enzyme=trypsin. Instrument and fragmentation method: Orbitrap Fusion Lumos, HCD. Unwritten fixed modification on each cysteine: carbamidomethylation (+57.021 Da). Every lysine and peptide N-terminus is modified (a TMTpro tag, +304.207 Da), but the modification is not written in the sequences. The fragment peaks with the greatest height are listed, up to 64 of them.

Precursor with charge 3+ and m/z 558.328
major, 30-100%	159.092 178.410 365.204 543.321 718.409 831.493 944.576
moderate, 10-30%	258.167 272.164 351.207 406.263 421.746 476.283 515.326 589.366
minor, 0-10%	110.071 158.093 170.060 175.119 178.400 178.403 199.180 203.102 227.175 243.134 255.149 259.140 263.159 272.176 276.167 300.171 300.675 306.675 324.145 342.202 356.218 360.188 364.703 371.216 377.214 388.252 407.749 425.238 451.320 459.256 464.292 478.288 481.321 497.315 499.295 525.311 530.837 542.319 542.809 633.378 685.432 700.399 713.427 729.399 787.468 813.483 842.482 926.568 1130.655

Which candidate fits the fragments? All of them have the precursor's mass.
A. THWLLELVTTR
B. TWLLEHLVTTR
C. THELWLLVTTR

A fits best. Match counts for b and y ions: 18 for A, 7 for B and 10 for C.

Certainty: 99%
Fragment ions: 110.071: H immonium, 158.093: y1-NH3, 159.092: W immonium, 175.119: y1, 199.180: internal LL-CO, 203.102: internal TT, 227.175: internal LL, 243.134: internal LE, 259.140: y2-NH3, 263.159: b2-H2O^2, 272.164: b2^2, 272.176: internal WL-CO, 276.167: y2, 300.171: internal WL, 324.145: internal HW, 342.202: internal ELV, 356.218: internal LLE, 360.188: y3-NH3, 365.204: b3^2, 377.214: y3, 406.263: b1, 421.746: b4^2, 459.256: y4-NH3, 476.283: y4, 478.288: b5^2, 515.326: a2, 525.311: b2-H2O, 542.809: b6^2, 543.321: b2, 589.366: y5, 700.399: y6-H2O, 718.409: y6, 729.399: b3, 813.483: y7-H2O, 831.493: y7, 842.482: b4, 926.568: y8-H2O, 944.576: y8, 1130.655: y9